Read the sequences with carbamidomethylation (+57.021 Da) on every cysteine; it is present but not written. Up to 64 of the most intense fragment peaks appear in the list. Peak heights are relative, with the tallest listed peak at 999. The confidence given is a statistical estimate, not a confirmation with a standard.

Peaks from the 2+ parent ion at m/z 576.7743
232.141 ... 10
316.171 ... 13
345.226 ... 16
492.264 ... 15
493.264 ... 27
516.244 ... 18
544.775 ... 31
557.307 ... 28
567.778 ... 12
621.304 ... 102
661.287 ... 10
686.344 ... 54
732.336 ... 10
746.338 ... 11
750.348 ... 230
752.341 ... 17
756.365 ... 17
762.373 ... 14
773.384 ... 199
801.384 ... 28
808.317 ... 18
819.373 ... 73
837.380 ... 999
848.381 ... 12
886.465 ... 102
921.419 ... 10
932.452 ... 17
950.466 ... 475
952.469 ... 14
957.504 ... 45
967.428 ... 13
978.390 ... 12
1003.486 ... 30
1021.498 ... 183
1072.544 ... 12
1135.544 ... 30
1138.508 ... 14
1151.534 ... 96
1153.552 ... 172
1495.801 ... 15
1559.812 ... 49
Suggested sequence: MAISEEM(ox)LGR
Probability: 99%
Chemical formula: C46H81N13O17S2 | Precursor error: +2.2 ppm | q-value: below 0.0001 | Measured neutral mass: 1151.534 Da
Ions assigned: 232.141: y2 | 316.171: b3 | 345.226: y3 | 492.264: y4 | 544.775: parent-64^2+ | 557.307: y5-64 | 621.304: y5 | 661.287: b6 | 732.336: y6-18 | 750.348: y6 | 773.384: y7-64 | 808.317: b7 | 819.373: y7-18 | 837.380: y7 | 886.465: y8-64 | 921.419: b8 | 932.452: y8-18 | 950.466: y8 | 957.504: y9-64 | 1003.486: y9-18 | 1021.498: y9

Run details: Sample from Phytophthora nicotianae. Recorded for this sample: material: zoospore flagella membrane fraction; time: zoospore stage; medium: V8 liquid medium, then 2% water agar for 7 days, zoospores released in water; extract: membrane-enriched (Mem-PER), SDS-PAGE gel band in-gel tryptic digest. Digestion: trypsin. Source instrument: timsTOF Pro.